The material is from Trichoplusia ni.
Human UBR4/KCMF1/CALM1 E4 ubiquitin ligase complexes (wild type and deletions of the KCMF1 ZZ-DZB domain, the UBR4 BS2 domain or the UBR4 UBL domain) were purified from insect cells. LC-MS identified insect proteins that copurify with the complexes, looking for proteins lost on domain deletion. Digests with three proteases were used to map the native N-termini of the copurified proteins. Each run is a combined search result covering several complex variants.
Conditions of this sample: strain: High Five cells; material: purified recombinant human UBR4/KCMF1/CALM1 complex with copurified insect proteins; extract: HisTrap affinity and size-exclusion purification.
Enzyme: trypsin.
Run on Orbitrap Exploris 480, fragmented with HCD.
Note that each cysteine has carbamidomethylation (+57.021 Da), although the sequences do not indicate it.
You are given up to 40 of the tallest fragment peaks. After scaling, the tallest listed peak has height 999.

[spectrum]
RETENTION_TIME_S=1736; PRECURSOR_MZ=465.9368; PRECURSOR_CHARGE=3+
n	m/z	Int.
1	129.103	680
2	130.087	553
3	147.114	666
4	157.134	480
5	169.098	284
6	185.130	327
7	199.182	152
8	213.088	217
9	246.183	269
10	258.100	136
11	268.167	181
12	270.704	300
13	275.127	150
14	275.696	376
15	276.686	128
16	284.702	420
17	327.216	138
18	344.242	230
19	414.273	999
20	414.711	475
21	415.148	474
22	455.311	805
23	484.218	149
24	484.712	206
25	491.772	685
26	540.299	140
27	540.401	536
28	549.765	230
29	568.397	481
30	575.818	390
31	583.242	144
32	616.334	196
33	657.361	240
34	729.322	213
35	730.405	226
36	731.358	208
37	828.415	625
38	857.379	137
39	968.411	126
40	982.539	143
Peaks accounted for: y1 147.114; y2 246.183; y4 414.273; y6 616.334; y7 731.358; y8 828.415; y8++ 414.711; b3 327.216; b4 455.311; b5 568.397; b5++ 284.702; b9 982.539; b9++ 491.772; b10++ 540.299; b11++ 575.818; y1-H2O 129.103; y1-NH3 130.087; b5-H2O++ 275.696; a5 540.401; internal PA 169.098; internal PD 213.088; internal PAV 268.167; internal PDSD 415.148; internal PDSDPA 583.242
Top hit: RGIKLPDSDPAVK (99%)
Theoretical neutral mass: 1394.7882 Da | Bond coverage: 9 of 12 | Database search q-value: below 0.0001 | Neutral mass: 1394.789 Da | Residues whose order the peaks leave open: R1-I3, S8-D9